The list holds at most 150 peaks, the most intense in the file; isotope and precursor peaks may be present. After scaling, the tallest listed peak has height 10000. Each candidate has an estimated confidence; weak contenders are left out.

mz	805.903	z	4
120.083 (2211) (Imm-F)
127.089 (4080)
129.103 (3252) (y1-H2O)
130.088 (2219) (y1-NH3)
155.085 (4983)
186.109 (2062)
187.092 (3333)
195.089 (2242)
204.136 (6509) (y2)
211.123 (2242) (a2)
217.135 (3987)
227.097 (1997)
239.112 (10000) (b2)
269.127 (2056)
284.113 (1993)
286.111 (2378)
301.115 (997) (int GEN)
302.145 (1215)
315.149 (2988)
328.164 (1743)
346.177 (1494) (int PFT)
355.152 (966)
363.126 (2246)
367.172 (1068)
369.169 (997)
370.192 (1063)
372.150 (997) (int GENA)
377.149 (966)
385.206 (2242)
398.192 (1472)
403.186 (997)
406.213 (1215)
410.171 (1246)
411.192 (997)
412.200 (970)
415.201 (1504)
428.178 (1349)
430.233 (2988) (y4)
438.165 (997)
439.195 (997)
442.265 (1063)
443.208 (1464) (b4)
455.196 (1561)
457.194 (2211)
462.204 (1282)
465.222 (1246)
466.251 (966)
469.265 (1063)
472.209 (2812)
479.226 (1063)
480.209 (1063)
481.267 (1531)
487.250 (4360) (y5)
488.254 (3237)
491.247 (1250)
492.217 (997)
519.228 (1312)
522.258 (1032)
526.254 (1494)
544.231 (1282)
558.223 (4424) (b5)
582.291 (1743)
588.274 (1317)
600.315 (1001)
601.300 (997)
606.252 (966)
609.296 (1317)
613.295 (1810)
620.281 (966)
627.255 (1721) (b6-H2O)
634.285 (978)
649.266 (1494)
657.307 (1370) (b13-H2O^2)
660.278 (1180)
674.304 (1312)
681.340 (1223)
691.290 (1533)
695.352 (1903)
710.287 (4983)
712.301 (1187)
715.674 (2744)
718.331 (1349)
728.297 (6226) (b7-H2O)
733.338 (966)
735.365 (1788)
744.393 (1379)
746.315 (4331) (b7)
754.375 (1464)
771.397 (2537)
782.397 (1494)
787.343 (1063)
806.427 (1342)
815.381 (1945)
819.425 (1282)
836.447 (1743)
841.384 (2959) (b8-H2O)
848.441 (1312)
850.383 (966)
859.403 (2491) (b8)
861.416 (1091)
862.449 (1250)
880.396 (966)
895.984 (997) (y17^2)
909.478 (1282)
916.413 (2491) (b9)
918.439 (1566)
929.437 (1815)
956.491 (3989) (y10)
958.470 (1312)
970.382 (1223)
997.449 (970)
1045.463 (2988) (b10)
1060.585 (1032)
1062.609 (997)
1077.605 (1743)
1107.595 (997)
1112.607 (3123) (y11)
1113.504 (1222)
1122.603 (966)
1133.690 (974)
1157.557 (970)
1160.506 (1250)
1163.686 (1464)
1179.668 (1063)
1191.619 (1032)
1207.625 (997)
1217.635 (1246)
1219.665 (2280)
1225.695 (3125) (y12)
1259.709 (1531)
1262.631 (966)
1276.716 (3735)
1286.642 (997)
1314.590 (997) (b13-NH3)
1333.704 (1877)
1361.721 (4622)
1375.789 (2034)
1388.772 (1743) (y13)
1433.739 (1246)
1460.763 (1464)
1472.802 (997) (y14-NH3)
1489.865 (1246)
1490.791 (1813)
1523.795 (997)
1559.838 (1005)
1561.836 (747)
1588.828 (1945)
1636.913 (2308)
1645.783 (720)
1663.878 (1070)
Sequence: THGFDSTIGENATVGPFTYIRPGTTLGPEGK
Est. probability: 0.90
PTMs: none
Formula: C143H218N38O47
Share of listed intensity explained: 30%
Backbone bonds with an ion: 15 of 30
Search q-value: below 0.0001
Residues whose order the peaks leave open: T1-H2, G3-F4, S6-T7, N11-V14, G15-T18, P22-L26, P28-E29, G30-K31

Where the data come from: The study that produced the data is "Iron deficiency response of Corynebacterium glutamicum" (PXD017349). Taxonomy: Corynebacterium glutamicum ATCC 13032. Sample details: strain: ATCC 13032; genotype: wild type; material: cells; medium: glucose minimal medium; time: late exponential phase; treatment: regular iron; dose: 36 µM iron. Cleavage enzyme: trypsin. The peptides were measured on TripleTOF 6600.